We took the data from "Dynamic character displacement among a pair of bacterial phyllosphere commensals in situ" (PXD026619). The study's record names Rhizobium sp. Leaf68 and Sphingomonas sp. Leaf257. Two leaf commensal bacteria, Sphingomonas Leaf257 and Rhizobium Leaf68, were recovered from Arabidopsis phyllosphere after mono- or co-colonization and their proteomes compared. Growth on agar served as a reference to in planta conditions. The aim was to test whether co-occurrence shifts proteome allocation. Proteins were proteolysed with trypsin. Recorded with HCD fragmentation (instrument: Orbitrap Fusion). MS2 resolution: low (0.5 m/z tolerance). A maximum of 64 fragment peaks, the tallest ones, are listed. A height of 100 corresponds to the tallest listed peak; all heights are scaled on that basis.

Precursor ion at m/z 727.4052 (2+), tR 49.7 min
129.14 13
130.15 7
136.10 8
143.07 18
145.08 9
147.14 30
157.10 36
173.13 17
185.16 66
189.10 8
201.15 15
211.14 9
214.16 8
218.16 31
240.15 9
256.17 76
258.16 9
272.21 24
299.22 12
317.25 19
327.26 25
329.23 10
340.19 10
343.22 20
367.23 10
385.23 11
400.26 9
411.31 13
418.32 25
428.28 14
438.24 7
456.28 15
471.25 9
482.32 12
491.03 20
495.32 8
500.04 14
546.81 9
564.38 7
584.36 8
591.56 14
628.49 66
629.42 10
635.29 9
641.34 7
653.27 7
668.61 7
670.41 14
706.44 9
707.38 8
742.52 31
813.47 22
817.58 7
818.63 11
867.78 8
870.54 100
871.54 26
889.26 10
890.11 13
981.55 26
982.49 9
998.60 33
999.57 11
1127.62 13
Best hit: ALAAEQGANPLTVAK
Confidence: 0.99
Competing matches: n/a
Modified residues: none
Theoretical neutral mass: 1452.7936 Da
Precursor mass error: +1.5 ppm
Intensity explained: 68%
Bonds covered: 12 of 14
Residues the ladder does not order: A1-L2, P10-L11
Peak annotations:
147.14 y1
218.16 y2
317.25 y3
418.32 y4
628.49 y6
742.52 y7
813.47 y8
870.54 y9
998.60 y10
500.04 y10++
1127.62 y11
564.38 y11++
635.29 y13++
185.16 b2
256.17 b3
327.26 b4
456.28 b5
584.36 b6
641.34 b7
129.14 y1-H2O
201.15 y2-NH3
400.26 y4-H2O
981.55 y10-NH3
438.24 b5-H2O
157.10 a2
428.28 a5
299.22 a4 or y3-H2O
629.42 y6 isotope
871.54 y9 isotope
982.49 y10-NH3 isotope
999.57 y10 isotope